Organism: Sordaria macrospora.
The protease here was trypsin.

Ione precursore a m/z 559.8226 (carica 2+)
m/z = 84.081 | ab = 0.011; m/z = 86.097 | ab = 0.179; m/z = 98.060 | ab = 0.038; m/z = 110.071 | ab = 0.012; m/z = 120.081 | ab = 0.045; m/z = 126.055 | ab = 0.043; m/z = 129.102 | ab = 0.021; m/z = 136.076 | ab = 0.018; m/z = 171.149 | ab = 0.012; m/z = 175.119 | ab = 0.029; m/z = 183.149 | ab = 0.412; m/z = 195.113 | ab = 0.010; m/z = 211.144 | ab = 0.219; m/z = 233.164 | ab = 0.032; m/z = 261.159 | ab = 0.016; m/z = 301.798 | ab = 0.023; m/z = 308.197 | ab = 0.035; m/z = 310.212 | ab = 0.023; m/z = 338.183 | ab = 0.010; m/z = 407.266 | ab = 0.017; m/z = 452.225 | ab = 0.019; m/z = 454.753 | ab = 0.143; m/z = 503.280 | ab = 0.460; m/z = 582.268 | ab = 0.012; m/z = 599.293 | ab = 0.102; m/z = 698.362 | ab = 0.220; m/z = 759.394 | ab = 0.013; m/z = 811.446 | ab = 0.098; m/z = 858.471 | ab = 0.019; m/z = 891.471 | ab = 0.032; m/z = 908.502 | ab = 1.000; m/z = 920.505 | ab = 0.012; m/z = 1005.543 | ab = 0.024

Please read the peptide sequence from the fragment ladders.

The precursor ion at m/z 559.8226 carries charge 2+, so its neutral mass is 1117.631 Da.

The y ions, taken from the C-terminus, build up from water plus a proton (19.018):
y1 175.119: +156.101 = R
y2 338.183: +163.064 = Y
y3 452.225: +114.042 = N
y4 599.293: +147.068 = F
y5 698.362: +99.069 = V
y6 811.446: +113.084 = L/I
y7 908.502: +97.056 = P
y8 1005.543: +97.041 = P
Delta (MH+ - last y): 113.09 = L/I

Take a proton (1.007) as the start and read the b series from the N-terminus:
b2 211.144: +210.137 = a gap that fits L/I + P (order open)
b3 308.197: +97.053 = P

Matched peptide: LPPIVFNYR. Calculated mass: 1117.628 Da. The ladders do not distinguish L from I.

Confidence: firm
Assigned peaks: 86.097 (imm. L/I), 120.081 (imm. F), 136.076 (imm. Y), 175.119 (y1), 183.149 (a2), 195.113 (internal-PP), 211.144 (b2), 308.197 (b3), 310.212 (internal-PIV), 338.183 (y2), 407.266 (internal-PPIV), 452.225 (y3), 454.753 (y7++), 503.280 (y8++), 582.268 (y4-NH3), 599.293 (y4), 698.362 (y5), 811.446 (y6), 891.471 (y7-NH3), 908.502 (y7), 1005.543 (y8)